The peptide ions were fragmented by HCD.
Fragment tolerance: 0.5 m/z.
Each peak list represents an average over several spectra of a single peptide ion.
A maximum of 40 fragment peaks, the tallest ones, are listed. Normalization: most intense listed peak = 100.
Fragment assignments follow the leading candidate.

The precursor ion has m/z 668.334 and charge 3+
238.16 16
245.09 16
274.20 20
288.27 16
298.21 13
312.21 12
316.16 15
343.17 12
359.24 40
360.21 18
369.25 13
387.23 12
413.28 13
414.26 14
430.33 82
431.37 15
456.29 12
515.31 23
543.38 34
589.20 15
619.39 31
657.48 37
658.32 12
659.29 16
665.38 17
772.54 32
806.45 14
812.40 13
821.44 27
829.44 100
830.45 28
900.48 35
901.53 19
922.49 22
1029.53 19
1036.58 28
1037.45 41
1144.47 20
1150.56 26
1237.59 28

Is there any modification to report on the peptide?
Yes, the peptide carries carbamidomethylation on C7.

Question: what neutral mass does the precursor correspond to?
With 1.00728 as the proton mass, (m/z − 1.00728) × 3 = 2001.980 Da.

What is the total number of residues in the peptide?
Length: 19 residues.

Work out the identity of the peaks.
| m/z | ion |
|---|---|
| 288.27 | y2 |
| 359.24 | y3 |
| 430.33 | y4 |
| 543.38 | y5 |
| 657.48 | y6 |
| 772.54 | y7 |
| 829.44 | y8 |
| 900.48 | y9 |
| 1029.53 | y10 |
| 1144.47 | y11 |
| 274.20 | b3 |
| 387.23 | b4 |
| 413.28 | y4-NH3 |
| 812.40 | y8-NH3 |
| 369.25 | b4-H2O |
| 515.31 | b5 or y10(2+) |
| 431.37 | y4 isotope |
| 658.32 | y6 isotope |
| 830.45 | y8 isotope |
| 901.53 | y9 isotope |

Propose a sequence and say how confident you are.
ATTLQAC[Carbamidomethyl]LDEAGDNLAALR
Certainty: confident

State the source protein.
Replication restart protein PriC (priC, P23862), residues 43 to 61.

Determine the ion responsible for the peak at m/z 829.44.
The peak at m/z 829.44 is y8: the last 8 residues (GDNLAALR), charge 1+.

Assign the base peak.
The ion observed at m/z 829.44 is y8. It represents the last 8 residues (GDNLAALR), charge 1+.